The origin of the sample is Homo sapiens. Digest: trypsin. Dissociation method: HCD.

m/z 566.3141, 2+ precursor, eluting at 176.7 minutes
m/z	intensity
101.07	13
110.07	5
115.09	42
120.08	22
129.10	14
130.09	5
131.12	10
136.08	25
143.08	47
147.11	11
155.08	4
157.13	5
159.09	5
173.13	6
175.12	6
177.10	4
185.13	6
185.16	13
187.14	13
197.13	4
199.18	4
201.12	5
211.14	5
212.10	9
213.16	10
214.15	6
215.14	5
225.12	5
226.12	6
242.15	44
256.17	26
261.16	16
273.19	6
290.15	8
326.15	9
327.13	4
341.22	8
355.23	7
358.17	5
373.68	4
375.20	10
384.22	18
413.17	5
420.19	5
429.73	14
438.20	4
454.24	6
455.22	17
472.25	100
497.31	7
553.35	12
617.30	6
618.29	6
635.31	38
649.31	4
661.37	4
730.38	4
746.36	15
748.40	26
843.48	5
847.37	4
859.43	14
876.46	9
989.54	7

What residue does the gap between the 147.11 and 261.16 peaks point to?
Taking the difference yields 114.05, in agreement with asparagine (N), residue mass 114.04.

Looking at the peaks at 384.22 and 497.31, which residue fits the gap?
The gap comes to 113.09. The residue that fits is leucine or isoleucine (L/I), residue mass 113.08.

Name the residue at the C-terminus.
Lysine, K.

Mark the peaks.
[(147.11, "y1"), (261.16, "y2"), (375.20, "y3"), (472.25, "y4"), (635.31, "y5"), (748.40, "y6"), (876.46, "y7"), (989.54, "y8"), (143.08, "b1"), (256.17, "b2"), (384.22, "b3"), (497.31, "b4"), (129.10, "y1-H2O"), (130.09, "y1-NH3"), (358.17, "y3-NH3"), (454.24, "y4-H2O"), (455.22, "y4-NH3"), (618.29, "y5-NH3"), (859.43, "y7-NH3"), (115.09, "a1"), (212.10, "PN internal"), (214.15, "LQ-CO internal"), (242.15, "LQ internal"), (326.15, "PNN internal"), (355.23, "LQL internal"), (101.07, "Imm-Q"), (136.08, "Imm-Y")]

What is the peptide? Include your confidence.
(+43.01)-VLQLYPNNK
Probability correct: 99%

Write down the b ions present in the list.
b1, b2, b3 and b4.

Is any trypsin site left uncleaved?
None were missed.

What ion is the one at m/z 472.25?
m/z 472.25 corresponds to y4, i.e. the last 4 residues (PNNK), charge 1+.